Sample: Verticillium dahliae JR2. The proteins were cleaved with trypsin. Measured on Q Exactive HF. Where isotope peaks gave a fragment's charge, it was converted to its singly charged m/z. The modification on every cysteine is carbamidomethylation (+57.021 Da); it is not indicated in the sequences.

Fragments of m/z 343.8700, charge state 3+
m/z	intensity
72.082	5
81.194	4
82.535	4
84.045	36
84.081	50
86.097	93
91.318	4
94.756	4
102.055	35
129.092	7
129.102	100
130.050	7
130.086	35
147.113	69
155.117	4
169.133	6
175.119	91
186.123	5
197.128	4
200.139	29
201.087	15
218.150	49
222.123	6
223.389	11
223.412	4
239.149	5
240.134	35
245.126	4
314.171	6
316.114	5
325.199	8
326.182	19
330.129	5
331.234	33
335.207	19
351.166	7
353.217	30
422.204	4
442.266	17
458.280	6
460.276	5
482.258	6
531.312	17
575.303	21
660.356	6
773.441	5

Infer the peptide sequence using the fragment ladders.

Since the precursor at m/z 343.8700 has charge 3+, its neutral mass is 1028.588 Da.

y series | from C-terminus | start H2O + H+ (19.018):
y1 147.113: +128.095 = K
y2 218.150: +71.037 = A
y3 331.234: +113.084 = L/I
y4 460.276: +129.042 = E
y5 531.312: +71.036 = A
y6 660.356: +129.044 = E
y7 773.441: +113.085 = L/I
From the end of the y ladder to the whole peptide (MH+): 256.15 = tentatively K + Q, order unknown

Together the steps give (256.15 Da)LEAELAK, with each open stretch written as its mass. Each L may be isoleucine.

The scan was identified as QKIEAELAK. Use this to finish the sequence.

The gap of 256.15 is QK, calculated 256.154.
The whole peptide comes to 1028.587 Da, against 1028.588 measured.

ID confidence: 0.99
Peak labels: imm. E-H2O at 84.045 | imm. K-NH3 at 84.081 | imm. L/I at 86.097 | imm. E at 102.055 | y1-H2O at 129.102 | y1-NH3 at 130.086 | y1 at 147.113 | y2-H2O at 200.139 | int(EA) at 201.087 | y2 at 218.150 | b2-H2O at 239.149 | b2-NH3 at 240.134 | int(IEA) at 314.171 | int(EAE) at 330.129 | y3 at 331.234 | b3-NH3 at 353.217 | y4-H2O at 442.266 | y4 at 460.276 | b4-NH3 at 482.258 | y5 at 531.312 | y6 at 660.356 | y7 at 773.441